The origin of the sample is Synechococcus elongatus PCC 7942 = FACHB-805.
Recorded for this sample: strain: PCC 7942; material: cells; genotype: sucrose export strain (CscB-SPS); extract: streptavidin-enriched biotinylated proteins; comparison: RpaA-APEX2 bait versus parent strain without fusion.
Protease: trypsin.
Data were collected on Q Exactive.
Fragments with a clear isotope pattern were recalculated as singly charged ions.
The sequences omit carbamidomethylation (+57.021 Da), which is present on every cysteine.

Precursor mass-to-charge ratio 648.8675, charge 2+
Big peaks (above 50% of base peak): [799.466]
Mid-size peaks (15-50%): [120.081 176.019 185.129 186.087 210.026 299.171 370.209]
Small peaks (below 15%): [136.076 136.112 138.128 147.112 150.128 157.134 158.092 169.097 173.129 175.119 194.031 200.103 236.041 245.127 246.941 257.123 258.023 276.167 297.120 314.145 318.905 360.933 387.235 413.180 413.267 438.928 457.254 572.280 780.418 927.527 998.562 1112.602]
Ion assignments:
mz,ion
175.12,y1
276.17,y2
799.47,y7
927.53,y8
998.56,y9
1112.60,y10
185.13,b2
299.17,b3
370.21,b4
158.09,y1-NH3
157.13,a2
169.10,int(PA)
186.09,int(AN)
200.10,int(AQ)
257.12,int(ANA)
314.15,int(NAQ)
Candidate: IANAQPALLETR (prob. 99%)
Elemental formula: C56H97N17O18; Mass error: +0.5 ppm; Protein: Amidophosphoribosyltransferase (purF, Q55038); Protein positions: 108-119; Taxon: Synechococcus elongatus; Measured neutral mass: 1295.720 Da; Order taken from the database: I1-A2, P6-E10